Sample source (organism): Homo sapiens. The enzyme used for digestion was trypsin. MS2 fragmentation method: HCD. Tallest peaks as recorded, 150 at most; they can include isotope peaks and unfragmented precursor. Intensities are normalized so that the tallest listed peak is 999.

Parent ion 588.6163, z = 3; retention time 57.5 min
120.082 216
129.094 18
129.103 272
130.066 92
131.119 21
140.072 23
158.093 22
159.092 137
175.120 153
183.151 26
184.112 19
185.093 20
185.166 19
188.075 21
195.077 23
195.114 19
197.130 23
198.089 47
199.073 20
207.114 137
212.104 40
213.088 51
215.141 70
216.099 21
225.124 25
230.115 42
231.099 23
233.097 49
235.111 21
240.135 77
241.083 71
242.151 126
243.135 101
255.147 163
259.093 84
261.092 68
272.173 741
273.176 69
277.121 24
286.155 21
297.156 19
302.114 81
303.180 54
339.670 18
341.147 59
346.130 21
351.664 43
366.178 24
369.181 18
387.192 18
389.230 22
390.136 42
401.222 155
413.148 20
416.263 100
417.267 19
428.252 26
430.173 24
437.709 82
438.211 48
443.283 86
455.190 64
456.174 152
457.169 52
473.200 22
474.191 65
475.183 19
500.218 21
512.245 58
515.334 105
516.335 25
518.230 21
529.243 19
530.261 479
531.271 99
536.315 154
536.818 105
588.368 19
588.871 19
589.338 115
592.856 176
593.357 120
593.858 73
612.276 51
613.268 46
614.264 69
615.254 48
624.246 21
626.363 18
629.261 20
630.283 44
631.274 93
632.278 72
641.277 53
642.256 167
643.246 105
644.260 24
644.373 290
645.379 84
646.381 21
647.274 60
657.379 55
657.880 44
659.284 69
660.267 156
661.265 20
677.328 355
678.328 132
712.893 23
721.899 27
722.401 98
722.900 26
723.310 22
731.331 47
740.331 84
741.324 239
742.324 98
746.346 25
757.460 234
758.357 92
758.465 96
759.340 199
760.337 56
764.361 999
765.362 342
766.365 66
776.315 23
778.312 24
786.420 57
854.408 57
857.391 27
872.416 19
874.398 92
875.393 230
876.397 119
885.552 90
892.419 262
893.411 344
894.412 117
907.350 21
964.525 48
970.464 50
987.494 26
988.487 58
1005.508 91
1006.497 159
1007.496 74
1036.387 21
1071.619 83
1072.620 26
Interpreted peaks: 764.36: y6, 272.17: y2, 530.26: y4, 677.33: y5, 893.41: y7, 765.36: y6 13C, 741.32: b6-NH3, 875.39: y7-H2O, 120.08: immonium F, 642.26: b5-NH3, 255.15: y2-NH3, 1006.50: y8, 175.12: y1, 456.17: b4-NH3, 159.09: immonium W, 207.11: int SF-CO, 678.33: y5 13C, 876.40: y7-H2O 13C, 894.41: y7 13C, 243.14: int LQ(+0.98), 742.32: b6-NH3 13C, 758.36: b6, 259.09: int EE, 302.11: int DW, 1007.50: y8 13C, 241.08: int EE-H2O, 215.14: int LQ(+0.98)-CO, 273.18: y2 13C, 659.28: b5, 766.37: y6 13C2, 455.19: b4-H2O, 341.15: b3-NH3, 512.25: y4-H2O, 988.49: y8-H2O, 854.41: b7-NH3, 641.28: b5-H2O, 213.09: b2-NH3, 230.12: b2, 212.10: b2-H2O, 746.35: y6-H2O, 430.17: int QDW, 277.12: int FE, 231.10: int EE-CO, 473.20: b4, 158.09: y1-NH3, 286.16: int WV, 235.11: int SF, 529.24: int QDWV
Best match: QTQDWVLQ(+0.98)SFEEPR [0.35]; alternatively QTQ(+0.98)DWVLQSFEEPR [0.25]; alternatively Q(+0.98)TQDWVLQSFEEPR [0.20]; alternatively QTQDWVLQSFEEPR via the M+1 peak [0.10]
Protein: Cingulin (CGN, Q9P2M7)
Location: 268-281
Species: Homo sapiens
Likely co-fragmented peptide: MEKEEMEEELGEKIEVLQR (4+), giving 261.09: b2, 303.18: y2, 416.26: y3, 515.33: y4, 518.23: b4, 644.37: y5, 647.27: b5, 757.46: y6, 778.31: b6, 885.55: y7, 1071.62: y9